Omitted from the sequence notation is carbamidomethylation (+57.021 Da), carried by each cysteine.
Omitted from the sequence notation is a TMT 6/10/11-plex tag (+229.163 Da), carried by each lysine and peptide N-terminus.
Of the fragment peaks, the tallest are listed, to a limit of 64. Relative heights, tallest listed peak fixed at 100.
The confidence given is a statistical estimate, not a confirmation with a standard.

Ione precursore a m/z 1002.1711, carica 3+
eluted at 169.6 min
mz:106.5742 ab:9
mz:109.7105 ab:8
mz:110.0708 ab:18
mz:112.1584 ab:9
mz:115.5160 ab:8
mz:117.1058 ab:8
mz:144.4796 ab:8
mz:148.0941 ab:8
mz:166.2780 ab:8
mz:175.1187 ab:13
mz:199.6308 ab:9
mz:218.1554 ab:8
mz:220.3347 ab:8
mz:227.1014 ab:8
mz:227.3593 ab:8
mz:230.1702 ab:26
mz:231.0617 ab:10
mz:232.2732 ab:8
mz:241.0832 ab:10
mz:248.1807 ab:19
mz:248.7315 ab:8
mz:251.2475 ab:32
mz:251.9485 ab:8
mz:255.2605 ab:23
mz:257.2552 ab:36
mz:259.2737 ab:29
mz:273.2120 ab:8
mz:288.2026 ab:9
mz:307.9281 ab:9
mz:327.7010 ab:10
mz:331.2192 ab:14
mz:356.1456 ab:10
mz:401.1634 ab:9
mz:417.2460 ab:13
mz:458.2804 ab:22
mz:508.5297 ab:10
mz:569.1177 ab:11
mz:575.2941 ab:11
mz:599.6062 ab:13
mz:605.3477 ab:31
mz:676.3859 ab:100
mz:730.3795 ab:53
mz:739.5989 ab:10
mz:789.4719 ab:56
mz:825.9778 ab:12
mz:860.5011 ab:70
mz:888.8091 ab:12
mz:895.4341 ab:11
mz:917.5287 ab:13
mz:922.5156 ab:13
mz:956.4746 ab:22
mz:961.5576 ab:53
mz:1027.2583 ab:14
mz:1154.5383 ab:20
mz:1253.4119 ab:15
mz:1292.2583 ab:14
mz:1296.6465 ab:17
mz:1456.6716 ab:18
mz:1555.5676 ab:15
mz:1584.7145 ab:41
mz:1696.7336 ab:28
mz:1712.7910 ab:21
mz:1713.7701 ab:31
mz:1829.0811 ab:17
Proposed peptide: EVFAIATPPHQENSFNVQSFDELR (strong, 90%)
Molecular formula: C132[13C]4H203N34[15N]O42; Calculated monoisotopic mass: 3003.4929 Da; Error: -0.5 ppm; Backbone bonds with an ion: 11 of 23; Taxon: Mytilus galloprovincialis; Precursor neutral mass: 3003.491 Da
Fragment assignments:
imm(H) 110.0708
y1+ 175.1187
tag ion 230.1702
y2+ 288.2026
a1+ 331.2192
y3+ 417.2460
b2+ 458.2804
b3+ 605.3477
b4+ 676.3859
b5+ 789.4719
b6+ 860.5011
b7+ 961.5576
y13+ 1584.7145
y14+ 1712.7910

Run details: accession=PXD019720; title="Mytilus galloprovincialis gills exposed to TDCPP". Sample organism: Mytilus galloprovincialis. Experimental condition: run type: fraction series; material: gills; mixed conditions: control, solvent control (acetone) and TDCPP 10 µg/L at 7 and 28 days; extract: high pH reversed-phase peptide fraction; fraction: fraction 4. The peptides come from proteins digested with trypsin. Measured on LTQ Orbitrap Elite.